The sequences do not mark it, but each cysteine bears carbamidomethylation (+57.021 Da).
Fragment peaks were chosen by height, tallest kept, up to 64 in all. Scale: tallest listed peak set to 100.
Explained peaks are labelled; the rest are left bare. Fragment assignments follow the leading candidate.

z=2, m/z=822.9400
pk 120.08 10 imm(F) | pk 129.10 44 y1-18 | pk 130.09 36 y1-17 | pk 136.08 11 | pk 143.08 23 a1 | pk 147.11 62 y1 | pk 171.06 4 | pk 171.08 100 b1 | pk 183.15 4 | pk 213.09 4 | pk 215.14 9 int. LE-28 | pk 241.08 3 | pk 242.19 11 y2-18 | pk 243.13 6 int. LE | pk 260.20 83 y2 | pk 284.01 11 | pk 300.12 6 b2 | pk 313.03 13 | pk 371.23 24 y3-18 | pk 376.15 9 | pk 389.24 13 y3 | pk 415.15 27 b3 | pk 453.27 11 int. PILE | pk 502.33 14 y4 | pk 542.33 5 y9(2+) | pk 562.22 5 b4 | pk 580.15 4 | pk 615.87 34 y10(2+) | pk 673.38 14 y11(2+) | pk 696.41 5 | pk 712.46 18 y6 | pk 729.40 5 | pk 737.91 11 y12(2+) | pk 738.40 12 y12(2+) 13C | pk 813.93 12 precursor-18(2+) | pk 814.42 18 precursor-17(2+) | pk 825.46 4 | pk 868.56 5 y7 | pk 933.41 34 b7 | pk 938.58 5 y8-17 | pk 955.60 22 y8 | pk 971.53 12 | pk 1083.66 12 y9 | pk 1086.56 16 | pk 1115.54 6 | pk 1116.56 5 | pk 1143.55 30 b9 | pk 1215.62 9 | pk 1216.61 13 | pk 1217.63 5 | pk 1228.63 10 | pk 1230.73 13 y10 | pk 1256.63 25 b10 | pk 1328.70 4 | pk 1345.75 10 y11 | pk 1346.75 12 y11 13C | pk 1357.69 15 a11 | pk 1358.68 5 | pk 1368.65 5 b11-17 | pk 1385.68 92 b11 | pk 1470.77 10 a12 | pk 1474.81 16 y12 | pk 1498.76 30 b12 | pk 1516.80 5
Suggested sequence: [Acetyl]-QEDFQSRPILELK, very strong
Mods: acetylation on the N-terminus | Chemical formula: C73H117N19O24 | Theoretical neutral mass: 1643.8519 Da | Cleavages seen: 11 of 12 | Residues whose order the peaks leave open: P8-I9

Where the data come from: Organism(s): Homo sapiens. Fragmentation used: HCD.